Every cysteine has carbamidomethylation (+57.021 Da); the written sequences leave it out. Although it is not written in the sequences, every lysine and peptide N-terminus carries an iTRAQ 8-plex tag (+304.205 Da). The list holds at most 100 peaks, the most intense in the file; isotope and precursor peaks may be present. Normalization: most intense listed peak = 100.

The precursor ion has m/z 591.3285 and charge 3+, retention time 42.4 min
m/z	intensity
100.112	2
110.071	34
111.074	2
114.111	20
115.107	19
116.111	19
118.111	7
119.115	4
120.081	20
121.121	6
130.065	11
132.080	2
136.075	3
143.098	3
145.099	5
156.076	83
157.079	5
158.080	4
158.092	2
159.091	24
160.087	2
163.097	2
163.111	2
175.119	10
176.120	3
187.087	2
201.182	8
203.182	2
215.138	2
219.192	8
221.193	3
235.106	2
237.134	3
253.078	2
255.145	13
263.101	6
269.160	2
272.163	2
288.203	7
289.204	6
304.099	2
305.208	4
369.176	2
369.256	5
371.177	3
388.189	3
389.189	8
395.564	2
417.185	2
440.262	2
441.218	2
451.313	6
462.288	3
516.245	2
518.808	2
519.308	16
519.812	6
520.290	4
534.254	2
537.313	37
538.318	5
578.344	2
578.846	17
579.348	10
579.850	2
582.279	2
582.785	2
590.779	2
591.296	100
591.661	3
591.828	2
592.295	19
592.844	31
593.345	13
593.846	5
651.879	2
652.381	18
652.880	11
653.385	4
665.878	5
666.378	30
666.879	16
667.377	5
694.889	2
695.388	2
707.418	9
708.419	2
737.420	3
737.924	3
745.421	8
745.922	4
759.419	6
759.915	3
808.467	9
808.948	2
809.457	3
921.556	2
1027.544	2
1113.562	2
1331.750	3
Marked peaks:
* 156.076 = y1
* 110.071 = Imm-H
* 666.378 = b6++
* 159.091 = Imm-W
* 114.111 = tag reporter
* 115.107 = tag reporter
* 116.111 = tag reporter
* 666.879 = b6++ 13C
* 519.308 = b4++
* 255.145 = y2
* 118.111 = tag reporter
* 121.121 = tag reporter
* 759.419 = b7++
* 519.812 = b4++ 13C
* 667.377 = b6++ 13C2
* 157.079 = y1 13C
* 369.256 = b1++
* 305.208 = whole tag
* 119.115 = tag reporter
* 462.288 = b3++
* 759.915 = b7++ 13C
* 237.134 = y2-H2O
* 1331.750 = b6
* 111.074 = Imm-H 13C
* 441.218 = y3
* 808.948 = b8++
Possible identities:
1. KGENFFWVH (0.98)
Chemical formula: C71[13C]14H122N20[15N]2O19
Calculated mass: 1770.9667 Da
Precursor mass error: -1.7 ppm
Explained intensity: 40%
Measured neutral mass: 1770.964 Da
Specificity: one end was not made by the enzyme

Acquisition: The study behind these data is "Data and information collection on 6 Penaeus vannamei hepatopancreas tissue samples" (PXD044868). Material from Penaeus vannamei was analysed. Recorded for this sample: material: hepatopancreas; treatment: white spot syndrome virus infection; time: 12 h post infection. The proteins underwent trypsin digestion. What were the spectra measured on? Q Exactive HF.